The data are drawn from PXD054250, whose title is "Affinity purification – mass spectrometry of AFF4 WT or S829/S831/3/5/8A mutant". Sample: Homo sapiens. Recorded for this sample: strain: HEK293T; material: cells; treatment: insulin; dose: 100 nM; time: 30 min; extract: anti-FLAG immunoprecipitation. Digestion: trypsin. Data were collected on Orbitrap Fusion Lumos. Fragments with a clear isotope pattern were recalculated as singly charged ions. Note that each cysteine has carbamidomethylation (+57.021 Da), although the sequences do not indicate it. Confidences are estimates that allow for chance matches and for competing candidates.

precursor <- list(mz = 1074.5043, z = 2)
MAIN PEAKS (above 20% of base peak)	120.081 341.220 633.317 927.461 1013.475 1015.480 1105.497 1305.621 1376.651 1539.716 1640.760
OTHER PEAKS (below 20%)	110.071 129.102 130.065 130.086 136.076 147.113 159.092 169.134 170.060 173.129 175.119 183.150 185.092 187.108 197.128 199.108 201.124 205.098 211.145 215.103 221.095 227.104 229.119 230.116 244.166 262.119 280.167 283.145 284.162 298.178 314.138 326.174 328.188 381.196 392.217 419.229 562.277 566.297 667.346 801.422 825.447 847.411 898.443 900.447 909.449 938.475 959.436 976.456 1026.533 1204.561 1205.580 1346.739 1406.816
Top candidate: GFGFVTYATVEEVDAAMNAR, probability 99%
Precursor error: -2.5 ppm | Share of listed intensity explained: 34% | Bonds covered: 13 of 19 | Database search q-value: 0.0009 | Precursor neutral mass: 2146.994 Da | Residues the ladder does not order: G1-F2, F4-V5, V13-D14, A16-A19
Peak assignments: imm F (120.081), imm Y (136.076), y1 (175.119), b2 (205.098), b3 (262.119), y5 (562.277), y6 (633.317), y8 (847.411), y9-NH3 (959.436), y9 (976.456), y10 (1105.497), y11 (1204.561), y12 (1305.621), y13 (1376.651), y14 (1539.716), y15 (1640.760)